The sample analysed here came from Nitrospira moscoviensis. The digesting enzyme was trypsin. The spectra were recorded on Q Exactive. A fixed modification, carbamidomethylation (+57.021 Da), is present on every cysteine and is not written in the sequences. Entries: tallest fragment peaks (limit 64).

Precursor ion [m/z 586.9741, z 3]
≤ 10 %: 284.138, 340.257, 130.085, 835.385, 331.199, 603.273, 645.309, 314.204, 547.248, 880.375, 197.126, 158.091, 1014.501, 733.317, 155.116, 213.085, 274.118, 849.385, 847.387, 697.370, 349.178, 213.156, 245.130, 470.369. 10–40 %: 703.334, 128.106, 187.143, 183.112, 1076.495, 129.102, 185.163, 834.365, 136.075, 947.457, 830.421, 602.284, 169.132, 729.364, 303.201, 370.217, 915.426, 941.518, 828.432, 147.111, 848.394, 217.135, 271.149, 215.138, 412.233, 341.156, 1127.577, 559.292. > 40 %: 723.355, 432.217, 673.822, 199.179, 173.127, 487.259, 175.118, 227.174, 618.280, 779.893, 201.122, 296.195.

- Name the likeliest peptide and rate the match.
  VTIVGGRPVFDAN(deam)GAER [99%]

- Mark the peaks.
  723.355 = y14++; 432.217 = y4+; 673.822 = y13++; 173.127 = a2+; 175.118 = y1+; 618.280 = y6+; 779.893 = y15++; 201.122 = b2+; 296.195 = b3-H2O+; 187.143 = internal-TI-CO; 183.112 = b2-H2O+; 1076.495 = y10+; 185.163 = internal-IV-CO; 830.421 = y16++; 169.132 = internal-PV-CO; 370.217 = internal-VGGR; 271.149 = internal-GGR; 215.138 = internal-TI; 645.309 = y12++; 314.204 = b3+; 547.248 = y5+; 880.375 = y8+; 197.126 = internal-PV; 158.091 = y1-NH3+; 213.156 = internal-IV

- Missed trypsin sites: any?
  Zero missed sites.

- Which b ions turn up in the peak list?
  b2 and b3.